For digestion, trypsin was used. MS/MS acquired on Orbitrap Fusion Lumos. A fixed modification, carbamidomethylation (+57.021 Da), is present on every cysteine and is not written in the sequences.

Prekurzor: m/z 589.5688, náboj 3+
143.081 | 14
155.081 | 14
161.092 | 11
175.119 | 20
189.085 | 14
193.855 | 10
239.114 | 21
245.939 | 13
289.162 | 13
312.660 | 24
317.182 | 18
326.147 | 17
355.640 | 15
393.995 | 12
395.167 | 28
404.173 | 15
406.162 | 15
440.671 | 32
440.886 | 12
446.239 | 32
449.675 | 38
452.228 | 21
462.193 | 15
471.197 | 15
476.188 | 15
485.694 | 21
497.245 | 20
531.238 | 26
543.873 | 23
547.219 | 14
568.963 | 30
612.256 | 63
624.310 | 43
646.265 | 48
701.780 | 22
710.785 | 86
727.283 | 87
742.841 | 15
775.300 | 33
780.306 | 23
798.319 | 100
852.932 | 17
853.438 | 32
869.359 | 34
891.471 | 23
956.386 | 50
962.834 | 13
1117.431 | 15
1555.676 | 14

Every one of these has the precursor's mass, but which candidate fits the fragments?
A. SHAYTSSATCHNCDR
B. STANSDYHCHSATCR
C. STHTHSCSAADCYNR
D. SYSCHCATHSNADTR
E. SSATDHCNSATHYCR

Answer: C

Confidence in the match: very high
Assignments: 143.081 is internal AA, 161.092 is a2, 175.119 is y1, 189.085 is b2, 239.114 is internal TH, 289.162 is y2, 326.147 is b3, 406.162 is b7++, 440.671 is b8-H2O++, 449.675 is b8++, 452.228 is y3, 476.188 is b9-H2O++, 612.256 is y4, 727.283 is y5, 780.306 is y6-H2O, 798.319 is y6, 869.359 is y7, 956.386 is y8